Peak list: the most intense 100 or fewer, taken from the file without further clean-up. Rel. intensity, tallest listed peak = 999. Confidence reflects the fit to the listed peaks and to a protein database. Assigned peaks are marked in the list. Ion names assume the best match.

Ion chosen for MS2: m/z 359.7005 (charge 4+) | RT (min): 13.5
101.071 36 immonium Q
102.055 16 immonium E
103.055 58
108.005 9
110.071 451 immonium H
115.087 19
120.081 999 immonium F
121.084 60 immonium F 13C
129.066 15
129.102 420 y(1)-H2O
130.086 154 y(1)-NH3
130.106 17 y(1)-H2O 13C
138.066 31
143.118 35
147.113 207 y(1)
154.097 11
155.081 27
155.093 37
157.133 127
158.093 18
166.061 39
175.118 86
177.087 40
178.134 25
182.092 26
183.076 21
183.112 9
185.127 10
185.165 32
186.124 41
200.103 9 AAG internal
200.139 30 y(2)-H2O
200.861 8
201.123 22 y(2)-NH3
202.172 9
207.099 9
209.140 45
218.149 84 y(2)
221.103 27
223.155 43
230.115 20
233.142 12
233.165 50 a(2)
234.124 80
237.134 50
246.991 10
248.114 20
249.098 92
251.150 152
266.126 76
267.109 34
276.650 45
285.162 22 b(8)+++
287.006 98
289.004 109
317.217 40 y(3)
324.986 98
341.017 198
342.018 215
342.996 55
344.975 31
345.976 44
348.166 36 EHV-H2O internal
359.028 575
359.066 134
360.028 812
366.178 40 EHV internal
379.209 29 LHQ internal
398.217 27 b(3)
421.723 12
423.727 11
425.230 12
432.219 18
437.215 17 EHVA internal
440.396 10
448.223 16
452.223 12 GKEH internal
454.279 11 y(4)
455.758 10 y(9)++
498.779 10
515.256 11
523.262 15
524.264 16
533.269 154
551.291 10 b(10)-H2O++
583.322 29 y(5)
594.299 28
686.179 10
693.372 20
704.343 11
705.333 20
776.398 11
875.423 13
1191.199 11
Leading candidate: FLHQAAGKEHVAK - firm, 99%
Modified residues: none
Elemental formula: C65H102N20O17
Bond coverage: 7 of 12
From protein: Cobalamin-independent methionine synthase MetE C-terminal/archaeal domain-containing protein (BG04_1726, A0A0B6AI05)
Organism: Priestia megaterium
Order taken from the database: F1-H3, A5-K8

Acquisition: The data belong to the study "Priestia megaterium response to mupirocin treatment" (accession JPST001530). Sample organism: Priestia megaterium NBRC 15308 = ATCC 14581. Recorded for this sample: strain: NBRC 15308 (ATCC 14581). Proteins were proteolysed with trypsin. Spectrometer: Q Exactive.